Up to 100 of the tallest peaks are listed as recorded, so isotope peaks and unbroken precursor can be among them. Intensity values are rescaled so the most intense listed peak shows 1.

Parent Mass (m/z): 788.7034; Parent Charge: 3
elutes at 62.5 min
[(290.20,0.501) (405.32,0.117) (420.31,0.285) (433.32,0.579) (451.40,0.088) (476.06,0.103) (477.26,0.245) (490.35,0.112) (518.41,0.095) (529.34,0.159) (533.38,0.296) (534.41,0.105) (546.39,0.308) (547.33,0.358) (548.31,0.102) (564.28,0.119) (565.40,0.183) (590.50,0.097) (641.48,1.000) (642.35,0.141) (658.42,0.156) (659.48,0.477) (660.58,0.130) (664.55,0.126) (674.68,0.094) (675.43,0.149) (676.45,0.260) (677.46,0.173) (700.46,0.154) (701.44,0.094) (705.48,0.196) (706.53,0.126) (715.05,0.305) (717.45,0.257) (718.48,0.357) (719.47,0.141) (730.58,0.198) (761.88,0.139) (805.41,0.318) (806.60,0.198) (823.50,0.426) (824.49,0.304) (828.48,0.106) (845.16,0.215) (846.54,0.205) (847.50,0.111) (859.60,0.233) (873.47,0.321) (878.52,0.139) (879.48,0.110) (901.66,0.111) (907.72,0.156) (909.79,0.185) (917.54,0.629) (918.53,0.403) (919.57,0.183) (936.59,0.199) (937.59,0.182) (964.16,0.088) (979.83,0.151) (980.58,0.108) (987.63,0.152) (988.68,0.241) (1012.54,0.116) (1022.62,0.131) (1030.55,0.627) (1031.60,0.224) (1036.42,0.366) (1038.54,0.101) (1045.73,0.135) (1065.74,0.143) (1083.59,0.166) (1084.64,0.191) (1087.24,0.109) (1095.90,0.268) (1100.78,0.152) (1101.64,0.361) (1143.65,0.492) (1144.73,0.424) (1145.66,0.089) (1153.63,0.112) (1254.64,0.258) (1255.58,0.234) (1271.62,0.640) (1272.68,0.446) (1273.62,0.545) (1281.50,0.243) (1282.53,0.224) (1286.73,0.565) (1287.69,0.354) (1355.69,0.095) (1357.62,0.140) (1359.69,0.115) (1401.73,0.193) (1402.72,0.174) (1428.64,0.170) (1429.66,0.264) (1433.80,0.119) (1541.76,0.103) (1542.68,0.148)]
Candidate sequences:
1. (itraq8)-DIGQC(cam)C(cam)NEFIM(ox)EGTLTR, probability 99%
Modifications: an iTRAQ 8-plex tag on the N-terminus, carbamidomethylation on C5, carbamidomethylation on C6 and oxidation on M11; Molecular formula: C90[13C]7H158N27[15N]O34S3; Mass error: +0.9 ppm; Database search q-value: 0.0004; Source protein: Son of sevenless homolog 1 (Drosophila) (Sos1, A6H9Q3)
Fragment ions: b8^2+ = 641.48 | y7 = 823.50 | y5 = 547.33 | b4 = 718.48 | b9^2+ = 715.05 | b2 = 533.38 | b1 = 420.31 | b16^2+ = 1095.90 | y6 = 676.45 | b8 = 1281.50 | b14^2+ = 988.68 | b8 13C = 1282.53 | b11^2+ = 845.16 | y8 = 936.59 | b12^2+ = 909.79 | b9 = 1428.64 | y9 = 1083.59 | y5-H2O = 529.34 | y6-H2O = 658.42 | b4-H2O = 700.46 | b4 13C = 719.47 | b5 = 878.52 | y4 = 490.35 | b2 13C = 534.41 | b10 = 1541.76 | y5 13C = 548.31 | b6 = 1038.54 | b3 = 590.50

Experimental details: Organism(s): Rattus rattus. The peptides result from digestion with trypsin. The fragmentation method was CID, and the measurements were made on LTQ Orbitrap Velos. Fragment masses are of low resolution, good to about 0.5 m/z.